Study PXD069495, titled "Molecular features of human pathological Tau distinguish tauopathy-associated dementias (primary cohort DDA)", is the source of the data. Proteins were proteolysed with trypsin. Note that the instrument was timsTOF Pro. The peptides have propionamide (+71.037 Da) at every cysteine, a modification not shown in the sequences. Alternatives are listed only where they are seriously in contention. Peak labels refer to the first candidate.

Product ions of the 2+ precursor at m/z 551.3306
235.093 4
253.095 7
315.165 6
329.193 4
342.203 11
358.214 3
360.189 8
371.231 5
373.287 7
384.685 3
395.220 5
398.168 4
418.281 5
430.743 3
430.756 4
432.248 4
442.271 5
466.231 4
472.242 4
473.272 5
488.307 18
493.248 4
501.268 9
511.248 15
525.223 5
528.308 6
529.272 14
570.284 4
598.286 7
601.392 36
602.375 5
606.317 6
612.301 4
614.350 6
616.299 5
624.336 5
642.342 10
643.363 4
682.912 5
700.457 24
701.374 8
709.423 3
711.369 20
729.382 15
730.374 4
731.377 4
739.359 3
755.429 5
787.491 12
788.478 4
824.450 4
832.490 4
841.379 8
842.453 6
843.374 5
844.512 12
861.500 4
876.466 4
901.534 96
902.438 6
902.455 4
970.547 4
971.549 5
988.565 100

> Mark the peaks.
* 315.165 = b4
* 342.203 = int LDI
* 442.271 = y9-H2O^2+
* 473.272 = a6
* 488.307 = y4
* 501.268 = b6
* 601.392 = y5
* 614.350 = b7
* 700.457 = y6
* 711.369 = b8-H2O
* 729.382 = b8
* 787.491 = y7
* 824.450 = b9-H2O
* 842.453 = b9
* 844.512 = y8
* 901.534 = y9
* 970.547 = y10-H2O
* 971.549 = y10-NH3
* 988.565 = y10

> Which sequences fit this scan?
LSGGSVLDIIK - 99%